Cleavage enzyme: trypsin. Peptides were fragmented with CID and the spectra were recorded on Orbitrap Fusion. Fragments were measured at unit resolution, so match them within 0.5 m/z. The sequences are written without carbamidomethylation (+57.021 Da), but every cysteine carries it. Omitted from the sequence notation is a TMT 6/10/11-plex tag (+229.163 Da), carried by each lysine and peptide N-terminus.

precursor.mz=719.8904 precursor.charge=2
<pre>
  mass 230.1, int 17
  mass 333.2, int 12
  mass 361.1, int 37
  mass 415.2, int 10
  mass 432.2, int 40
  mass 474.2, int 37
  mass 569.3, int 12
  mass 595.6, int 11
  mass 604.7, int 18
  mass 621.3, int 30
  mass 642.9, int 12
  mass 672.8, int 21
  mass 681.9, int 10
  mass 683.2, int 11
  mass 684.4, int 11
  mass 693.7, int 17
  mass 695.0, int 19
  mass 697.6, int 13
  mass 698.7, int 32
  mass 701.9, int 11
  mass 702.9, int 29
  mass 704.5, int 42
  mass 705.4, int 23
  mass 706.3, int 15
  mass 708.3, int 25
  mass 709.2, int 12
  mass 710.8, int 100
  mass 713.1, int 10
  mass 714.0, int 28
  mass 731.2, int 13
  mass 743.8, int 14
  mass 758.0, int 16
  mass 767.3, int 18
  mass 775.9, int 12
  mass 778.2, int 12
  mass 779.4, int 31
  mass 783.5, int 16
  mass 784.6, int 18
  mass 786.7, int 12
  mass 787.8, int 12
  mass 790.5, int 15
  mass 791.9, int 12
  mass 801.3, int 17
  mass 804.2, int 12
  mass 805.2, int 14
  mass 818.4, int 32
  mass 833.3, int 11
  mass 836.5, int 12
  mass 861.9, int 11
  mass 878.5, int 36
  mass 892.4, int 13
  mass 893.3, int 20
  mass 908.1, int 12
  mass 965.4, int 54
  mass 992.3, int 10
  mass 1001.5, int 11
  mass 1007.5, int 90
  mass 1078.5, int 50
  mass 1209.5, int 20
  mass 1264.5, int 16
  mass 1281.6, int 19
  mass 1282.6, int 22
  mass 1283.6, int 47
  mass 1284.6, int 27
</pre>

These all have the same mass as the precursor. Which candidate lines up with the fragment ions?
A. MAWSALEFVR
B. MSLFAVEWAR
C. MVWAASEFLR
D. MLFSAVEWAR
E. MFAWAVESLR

Option D.

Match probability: 99%
Interpreted peaks:
y_3: 432.2
y_6: 731.2
y_7: 818.4
y_8: 965.4
y_9: 1078.5
b_1: 361.1
b_2: 474.2
b_3: 621.3
b_4: 708.3
b_5: 779.4
b_6: 878.5
b_7: 1007.5
b_9: 1264.5
y_3-NH3: 415.2
a_1: 333.2
p-H2O^2: 710.8
b_4 isotope: 709.2